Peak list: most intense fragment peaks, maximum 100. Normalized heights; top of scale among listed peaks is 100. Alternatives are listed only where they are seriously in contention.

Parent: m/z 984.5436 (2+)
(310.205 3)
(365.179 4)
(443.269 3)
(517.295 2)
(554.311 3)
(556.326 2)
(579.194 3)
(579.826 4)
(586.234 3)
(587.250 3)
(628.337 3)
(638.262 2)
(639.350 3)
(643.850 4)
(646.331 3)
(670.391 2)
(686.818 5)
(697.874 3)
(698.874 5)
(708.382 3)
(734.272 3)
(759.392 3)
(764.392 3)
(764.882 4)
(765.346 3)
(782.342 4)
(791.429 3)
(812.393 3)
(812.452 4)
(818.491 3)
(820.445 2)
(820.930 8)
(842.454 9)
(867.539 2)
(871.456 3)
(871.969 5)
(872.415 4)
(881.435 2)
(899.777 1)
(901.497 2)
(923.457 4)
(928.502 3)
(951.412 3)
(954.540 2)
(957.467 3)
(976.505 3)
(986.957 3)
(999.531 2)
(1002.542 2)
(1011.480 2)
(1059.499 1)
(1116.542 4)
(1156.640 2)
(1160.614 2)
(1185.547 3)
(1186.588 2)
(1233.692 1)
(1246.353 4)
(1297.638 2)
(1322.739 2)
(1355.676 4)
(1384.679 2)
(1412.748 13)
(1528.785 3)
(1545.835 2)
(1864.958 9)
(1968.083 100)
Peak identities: 310.205 -> b3-18; 517.295 -> y4; 556.326 -> b5; 628.337 -> y5-18; 646.331 -> y5; 697.874 -> y11-18^2; 764.392 -> y12^2; 812.452 -> b7; 820.930 -> y13^2; 842.454 -> y7; 871.456 -> y14^2; 1156.640 -> y9; 1322.739 -> b11; 1412.748 -> y11
Peptide call: LITIN[+0.9840]QQWKPVEELQK (prob. 99%)
Modifications: deamidation on N5; Mass error: -0.1 ppm; Bonds covered: 8 of 15; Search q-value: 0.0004; Source protein: Normal mucosa of esophagus-specific gene 1 protein (Nmes1, Q810Q5); Location: 62-77; Taxon: Mus musculus; Precursor neutral mass: 1967.073 Da

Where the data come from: Source species: Mus musculus. The sample: material: sperm from caudal epididymis; time: 8 weeks old; multiplexed genotypes: Tmem232 knockout and wild type. Protease used: trypsin. The mass spectrometer was timsTOF Pro. Fragment m/z values are singly charged equivalents where a charge could be assigned, and as recorded otherwise.